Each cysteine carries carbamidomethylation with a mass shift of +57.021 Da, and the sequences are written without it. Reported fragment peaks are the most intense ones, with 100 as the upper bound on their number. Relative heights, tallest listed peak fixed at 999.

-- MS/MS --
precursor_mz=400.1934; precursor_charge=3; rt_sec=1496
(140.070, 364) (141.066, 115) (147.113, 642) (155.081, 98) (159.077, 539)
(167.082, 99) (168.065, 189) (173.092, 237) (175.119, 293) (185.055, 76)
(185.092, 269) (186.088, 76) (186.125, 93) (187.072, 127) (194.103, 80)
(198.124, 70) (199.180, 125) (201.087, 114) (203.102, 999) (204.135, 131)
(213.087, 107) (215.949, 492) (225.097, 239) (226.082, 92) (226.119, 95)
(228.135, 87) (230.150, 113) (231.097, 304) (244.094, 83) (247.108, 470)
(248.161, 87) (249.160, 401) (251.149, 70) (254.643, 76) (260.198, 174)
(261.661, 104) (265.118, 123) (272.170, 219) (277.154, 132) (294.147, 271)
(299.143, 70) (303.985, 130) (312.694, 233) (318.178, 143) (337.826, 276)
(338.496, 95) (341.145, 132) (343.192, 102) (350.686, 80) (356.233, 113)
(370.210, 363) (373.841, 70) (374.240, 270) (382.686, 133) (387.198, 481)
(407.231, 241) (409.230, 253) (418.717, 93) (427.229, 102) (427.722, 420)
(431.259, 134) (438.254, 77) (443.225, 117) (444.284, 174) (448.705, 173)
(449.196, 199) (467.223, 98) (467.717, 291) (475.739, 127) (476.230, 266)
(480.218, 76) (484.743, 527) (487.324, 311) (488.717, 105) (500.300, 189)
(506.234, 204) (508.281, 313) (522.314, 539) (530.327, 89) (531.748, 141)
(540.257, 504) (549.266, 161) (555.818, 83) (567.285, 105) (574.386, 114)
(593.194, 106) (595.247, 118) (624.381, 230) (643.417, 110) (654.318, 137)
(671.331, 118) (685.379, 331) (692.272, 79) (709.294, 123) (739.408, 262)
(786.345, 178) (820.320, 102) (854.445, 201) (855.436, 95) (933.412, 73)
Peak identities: 147.113: y1 +K | 260.198: y2 +L | 374.240: y3 +N | 487.324: y4 +I | 624.381: y5 +H | 312.694: y5²⁺ | 739.408: y6 +D | 370.210: y6²⁺ | 854.445: y7 +N[Deamidated] | 427.722: y7²⁺ | 484.743: y8²⁺ +N | 549.266: y9²⁺ +E | 231.097: b2 +TE | 418.717: y7-H2O²⁺ | 475.739: y8-H2O²⁺ | 476.230: y8-NH3²⁺ | 540.257: y9-H2O²⁺ | 213.087: b2-H2O | 203.102: a2 | 480.218: DHIN internal
Candidate: TENN[Deamidated]DHINLK
Certainty: good, 85%
Could also be: TEN[Deamidated]NDHINLK [speculative, 15%]
Too few site-determining ions to place the modification firmly.
PTMs: deamidation on N4 | Calculated mass: 1197.5626 Da | Precursor error: -3.5 ppm | Matched intensity: 32% | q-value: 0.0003 | Neutral mass: 1197.558 Da | Order not shown by the fragments: none

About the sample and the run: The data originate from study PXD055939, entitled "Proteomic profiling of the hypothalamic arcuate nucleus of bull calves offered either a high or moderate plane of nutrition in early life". Derived from Bos taurus. Conditions of this sample: material: hypothalamic arcuate nucleus. The sample was digested using trypsin. Recorded with HCD fragmentation (instrument: Q Exactive HF).